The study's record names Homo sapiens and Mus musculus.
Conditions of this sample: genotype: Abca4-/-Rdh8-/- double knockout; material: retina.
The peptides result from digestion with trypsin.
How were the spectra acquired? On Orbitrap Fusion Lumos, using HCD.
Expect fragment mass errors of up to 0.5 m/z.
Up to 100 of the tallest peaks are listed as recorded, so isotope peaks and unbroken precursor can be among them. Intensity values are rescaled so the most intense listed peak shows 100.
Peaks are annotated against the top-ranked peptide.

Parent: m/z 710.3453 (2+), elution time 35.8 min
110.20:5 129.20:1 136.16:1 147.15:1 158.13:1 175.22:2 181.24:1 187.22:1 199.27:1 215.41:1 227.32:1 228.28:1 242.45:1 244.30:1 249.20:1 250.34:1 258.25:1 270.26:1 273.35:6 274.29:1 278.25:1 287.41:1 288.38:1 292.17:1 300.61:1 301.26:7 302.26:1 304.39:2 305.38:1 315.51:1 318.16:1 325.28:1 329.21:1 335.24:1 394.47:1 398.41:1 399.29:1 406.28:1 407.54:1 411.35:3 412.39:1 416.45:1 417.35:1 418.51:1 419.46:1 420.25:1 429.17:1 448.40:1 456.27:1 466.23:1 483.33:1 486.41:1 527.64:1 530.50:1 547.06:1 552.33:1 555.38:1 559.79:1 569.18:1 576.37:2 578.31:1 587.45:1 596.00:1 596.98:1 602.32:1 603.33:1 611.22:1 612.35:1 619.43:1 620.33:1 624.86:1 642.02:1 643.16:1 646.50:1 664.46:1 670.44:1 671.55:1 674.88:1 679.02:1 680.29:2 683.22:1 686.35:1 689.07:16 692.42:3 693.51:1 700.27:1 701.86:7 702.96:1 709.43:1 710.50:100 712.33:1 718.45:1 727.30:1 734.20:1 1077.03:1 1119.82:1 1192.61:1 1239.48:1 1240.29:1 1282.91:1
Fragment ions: y(1) +R at 175.22; y(2) +C(cam) at 335.24; y(3) +L at 448.40; y(4) +K(carb) at 619.43; b(2) +HY at 301.26; b(3) +Q at 429.17; b(4) +G at 486.41; b(5) +T at 587.45; b(6) +V at 686.35; b(3)-H2O at 411.35; a(2) at 273.35; imm Y at 136.16; b(3)-H2O 13C at 412.39
Candidate sequences:
1. HYQGTVDK(carb)LC(cam)R (90%)
Elemental formula: C59H94N20O19S
Monoisotopic mass: 1418.6725 Da
Precursor error: +2.5 ppm
Matched intensity: 11%
Protein: Syntaxin-binding protein 1 (STXBP1, P61764)
Protein positions: 357-367